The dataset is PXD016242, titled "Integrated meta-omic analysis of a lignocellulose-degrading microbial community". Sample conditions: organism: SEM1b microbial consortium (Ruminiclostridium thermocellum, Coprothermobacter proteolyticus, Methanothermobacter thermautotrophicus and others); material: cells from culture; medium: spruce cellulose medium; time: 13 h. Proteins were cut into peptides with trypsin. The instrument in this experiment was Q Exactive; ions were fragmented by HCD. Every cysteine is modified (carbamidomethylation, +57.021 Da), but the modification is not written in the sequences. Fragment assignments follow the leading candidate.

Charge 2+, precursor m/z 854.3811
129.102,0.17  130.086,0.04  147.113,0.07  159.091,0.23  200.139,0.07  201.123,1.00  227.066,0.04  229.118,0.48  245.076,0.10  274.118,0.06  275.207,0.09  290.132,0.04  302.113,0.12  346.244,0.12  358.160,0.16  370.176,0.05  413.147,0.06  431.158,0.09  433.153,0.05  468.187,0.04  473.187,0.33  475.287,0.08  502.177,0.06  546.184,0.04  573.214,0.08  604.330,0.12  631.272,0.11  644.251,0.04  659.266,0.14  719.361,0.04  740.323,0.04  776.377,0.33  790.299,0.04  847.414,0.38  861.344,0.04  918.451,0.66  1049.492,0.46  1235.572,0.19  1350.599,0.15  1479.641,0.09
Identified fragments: y1 +K 147.113; y2 +K 275.207; y3 +A 346.244; y4 +E 475.287; y5 +E 604.330; y6 +D 719.361; y7 +G 776.377; y8 +A 847.414; y9 +A 918.451; y10 +M 1049.492; y11 +W 1235.572; y12 +D 1350.599; y13 +E 1479.641; y13^2+ 740.323; b2 +DI 229.118; b3 +E 358.160; b4 +D 473.187; b5 +W 659.266; b6 +M 790.299; b7 +A 861.344; y1-H2O 129.102; y1-NH3 130.086; a2 201.123; a5 631.272; int(AK) 200.139; int(ED-H2O) 227.066; int(ED) 245.076; int(DW-CO) 274.118; int(DW) 302.113; int(EDW-H2O) 413.147; int(EDW) 431.158; int(DWM) 433.153; Imm-W 159.091
Ranked matches:
  DIEDWMAAGDEEAKK: 99%
Monoisotopic mass: 1706.7458 Da
Matched intensity: 95%
Protein match: Acetate kinase (ackA, B5Y7W0)
Location: 287-301
Observed mass: 1706.748 Da
Residues whose order the peaks leave open: D1-I2